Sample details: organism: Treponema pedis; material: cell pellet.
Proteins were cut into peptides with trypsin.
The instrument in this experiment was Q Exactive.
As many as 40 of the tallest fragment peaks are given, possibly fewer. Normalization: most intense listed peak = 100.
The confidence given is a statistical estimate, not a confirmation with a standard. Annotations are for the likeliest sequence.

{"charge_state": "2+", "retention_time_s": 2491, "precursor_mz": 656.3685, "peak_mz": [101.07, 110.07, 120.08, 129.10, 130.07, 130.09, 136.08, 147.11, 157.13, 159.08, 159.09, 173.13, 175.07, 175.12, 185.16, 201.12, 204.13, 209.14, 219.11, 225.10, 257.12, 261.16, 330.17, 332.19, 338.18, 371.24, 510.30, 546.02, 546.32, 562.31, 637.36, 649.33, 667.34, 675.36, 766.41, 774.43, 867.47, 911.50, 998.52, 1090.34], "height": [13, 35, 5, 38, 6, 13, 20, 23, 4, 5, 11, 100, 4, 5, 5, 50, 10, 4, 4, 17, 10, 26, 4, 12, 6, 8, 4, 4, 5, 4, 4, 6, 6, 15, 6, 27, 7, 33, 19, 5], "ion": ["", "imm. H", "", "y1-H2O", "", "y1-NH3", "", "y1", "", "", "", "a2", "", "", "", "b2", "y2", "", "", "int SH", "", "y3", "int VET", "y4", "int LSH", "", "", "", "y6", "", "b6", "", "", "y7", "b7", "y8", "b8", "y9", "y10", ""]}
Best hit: TVLSHVETLAGGK
Match probability: 99%
Mods: none
Precursor mass error: +2.3 ppm
Intensity explained: 77%
Measured neutral mass: 1310.722 Da